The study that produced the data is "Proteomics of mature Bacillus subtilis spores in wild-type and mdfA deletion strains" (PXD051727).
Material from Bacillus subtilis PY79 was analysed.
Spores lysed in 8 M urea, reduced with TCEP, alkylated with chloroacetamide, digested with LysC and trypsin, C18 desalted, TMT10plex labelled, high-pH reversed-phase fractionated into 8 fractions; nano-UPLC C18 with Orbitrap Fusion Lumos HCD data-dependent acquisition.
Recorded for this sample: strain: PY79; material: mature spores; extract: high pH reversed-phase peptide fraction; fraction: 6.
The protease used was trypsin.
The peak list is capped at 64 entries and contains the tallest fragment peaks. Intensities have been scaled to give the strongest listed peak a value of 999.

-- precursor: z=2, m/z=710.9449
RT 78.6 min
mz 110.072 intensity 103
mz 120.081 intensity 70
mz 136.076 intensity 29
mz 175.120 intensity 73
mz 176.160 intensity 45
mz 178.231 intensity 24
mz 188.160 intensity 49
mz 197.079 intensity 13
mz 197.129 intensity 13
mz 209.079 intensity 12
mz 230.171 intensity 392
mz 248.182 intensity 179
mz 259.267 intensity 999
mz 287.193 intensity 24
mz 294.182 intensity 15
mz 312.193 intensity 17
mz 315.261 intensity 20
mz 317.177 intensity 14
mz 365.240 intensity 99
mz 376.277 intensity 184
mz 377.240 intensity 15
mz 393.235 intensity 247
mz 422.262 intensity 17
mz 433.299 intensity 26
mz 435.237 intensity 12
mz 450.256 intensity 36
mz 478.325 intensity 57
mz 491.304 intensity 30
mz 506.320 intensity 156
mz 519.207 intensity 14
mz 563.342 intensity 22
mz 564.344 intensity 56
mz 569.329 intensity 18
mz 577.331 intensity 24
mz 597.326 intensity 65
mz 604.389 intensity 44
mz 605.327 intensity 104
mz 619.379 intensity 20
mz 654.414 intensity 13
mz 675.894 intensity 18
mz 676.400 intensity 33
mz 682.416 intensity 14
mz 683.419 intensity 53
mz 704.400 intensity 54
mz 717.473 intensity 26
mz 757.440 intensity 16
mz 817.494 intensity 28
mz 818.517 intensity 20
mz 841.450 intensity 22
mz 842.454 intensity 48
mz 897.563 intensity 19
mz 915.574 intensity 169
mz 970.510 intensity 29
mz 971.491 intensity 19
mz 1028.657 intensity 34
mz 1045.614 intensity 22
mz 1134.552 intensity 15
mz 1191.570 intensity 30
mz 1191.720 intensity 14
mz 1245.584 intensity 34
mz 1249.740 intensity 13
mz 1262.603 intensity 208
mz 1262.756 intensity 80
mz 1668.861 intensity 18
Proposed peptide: [+229.1629]-YLPTLLDK[+229.1629]
ID confidence: 0.99
Precursor error: +0.7 ppm
Bond coverage: 7 of 7
Source protein: Sulfite reductase [NADPH] hemoprotein beta-component (cysI, O32213)
Residues: 452-459
Identified fragments: 376.277 = y1 | 491.304 = y2 | 604.389 = y3 | 717.473 = y4 | 818.517 = y5 | 915.574 = y6 | 1028.657 = y7 | 393.235 = b1 | 506.320 = b2 | 1045.614 = b7 | 897.563 = y6-H2O | 365.240 = a1 | 478.325 = a2 | 294.182 = int. LPT-H2O | 312.193 = int. LPT | 136.076 = imm. Y | 230.171 = tag ion